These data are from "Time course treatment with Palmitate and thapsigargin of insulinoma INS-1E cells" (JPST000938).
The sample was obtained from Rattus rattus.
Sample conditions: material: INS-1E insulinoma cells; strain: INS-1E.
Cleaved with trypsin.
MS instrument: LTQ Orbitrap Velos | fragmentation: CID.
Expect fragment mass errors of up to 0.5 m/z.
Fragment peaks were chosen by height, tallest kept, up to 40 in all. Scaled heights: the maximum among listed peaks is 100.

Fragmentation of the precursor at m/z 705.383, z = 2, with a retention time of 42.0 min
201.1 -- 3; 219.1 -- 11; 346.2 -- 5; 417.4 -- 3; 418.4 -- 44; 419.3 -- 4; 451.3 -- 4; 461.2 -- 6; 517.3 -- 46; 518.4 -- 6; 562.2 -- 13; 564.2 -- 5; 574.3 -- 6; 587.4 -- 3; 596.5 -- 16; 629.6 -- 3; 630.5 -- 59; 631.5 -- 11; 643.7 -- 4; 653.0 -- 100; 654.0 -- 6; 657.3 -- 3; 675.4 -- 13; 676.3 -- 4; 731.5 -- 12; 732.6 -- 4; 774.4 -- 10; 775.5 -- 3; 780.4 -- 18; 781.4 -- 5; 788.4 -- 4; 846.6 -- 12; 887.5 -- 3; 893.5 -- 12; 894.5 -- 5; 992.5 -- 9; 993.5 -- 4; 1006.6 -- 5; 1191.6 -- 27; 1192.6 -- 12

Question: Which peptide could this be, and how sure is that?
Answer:
- (itraq8)-IVITDC(cam)GQLS (0.99)

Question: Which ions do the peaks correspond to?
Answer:
mz,ion
630.5,b3
517.3,b2
418.4,b1
1191.6,b8
780.4,y7
893.5,y8
1192.6,b8 iso1
731.5,b4
846.6,b5
219.1,y2
631.5,b3 iso1
992.5,y9
518.4,b2 iso1
1006.6,b6
564.2,y5
894.5,y8 iso1
781.4,y7 iso1
993.5,y9 iso1
419.3,b1 iso1
732.6,b4 iso1
201.1,y2-H2O

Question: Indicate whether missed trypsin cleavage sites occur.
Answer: None present.

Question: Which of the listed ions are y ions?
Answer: y2, y5, y7, y8 and y9.

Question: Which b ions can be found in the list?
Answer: b1, b2, b3, b4, b5, b6 and b8.

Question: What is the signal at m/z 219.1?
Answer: m/z 219.1 corresponds to y2, i.e. the last 2 residues (LS), charge 1+.